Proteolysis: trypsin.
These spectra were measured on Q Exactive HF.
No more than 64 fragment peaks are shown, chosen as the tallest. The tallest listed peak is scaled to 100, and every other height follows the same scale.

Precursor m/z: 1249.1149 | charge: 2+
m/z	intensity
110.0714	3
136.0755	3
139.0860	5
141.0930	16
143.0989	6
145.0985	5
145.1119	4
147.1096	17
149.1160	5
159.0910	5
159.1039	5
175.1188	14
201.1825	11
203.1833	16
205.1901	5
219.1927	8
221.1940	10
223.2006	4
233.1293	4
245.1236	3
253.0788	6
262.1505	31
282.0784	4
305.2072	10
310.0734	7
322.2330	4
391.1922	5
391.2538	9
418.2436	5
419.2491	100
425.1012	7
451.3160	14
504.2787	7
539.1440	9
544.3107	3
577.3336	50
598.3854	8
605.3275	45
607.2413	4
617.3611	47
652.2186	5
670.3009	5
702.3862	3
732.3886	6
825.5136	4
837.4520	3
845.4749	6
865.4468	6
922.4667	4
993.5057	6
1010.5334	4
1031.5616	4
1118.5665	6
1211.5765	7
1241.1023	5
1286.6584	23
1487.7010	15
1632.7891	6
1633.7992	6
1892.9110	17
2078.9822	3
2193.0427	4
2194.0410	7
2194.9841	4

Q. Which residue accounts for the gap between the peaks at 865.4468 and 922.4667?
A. They sit 57.0199 apart, and that matches glycine (G) (residue mass 57.0215).

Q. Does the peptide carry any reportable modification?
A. Yes. On the peptide: an iTRAQ 8-plex tag on the N-terminus and dioxidation on W7.

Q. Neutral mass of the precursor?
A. That works out to 2496.215 Da: (m/z − 1.00728) × 2.

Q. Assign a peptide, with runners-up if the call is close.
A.
#1 (+304.21)-NWPYGAW(+31.99)PASGEIDILESR, probability 0.90

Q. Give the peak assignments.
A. 175.12 y1, 262.15 y2, 391.19 y3, 504.28 y4, 617.36 y5, 732.39 y6, 845.47 y7, 1118.57 y10, 1286.66 y12, 1632.79 y15, 1892.91 y17, 2078.98 y18, 419.25 b1, 605.33 b2, 702.39 b3, 865.45 b4, 922.47 b5, 993.51 b6, 1211.58 b7, 245.12 y2-NH3, 1487.70 y13-NH3, 577.33 a2, 837.45 a4, 136.08 immonium Y, 159.09 immonium W, 1633.80 y15 isotope

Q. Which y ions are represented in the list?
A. y1, y2, y3, y4, y5, y6, y7, y10, y12, y15, y17 and y18.

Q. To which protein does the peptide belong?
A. Beta-1,3-glucan binding protein (C7M84_006199, A0A423TFV7), residues 200 to 218; it is shared, with other genes numbering 2.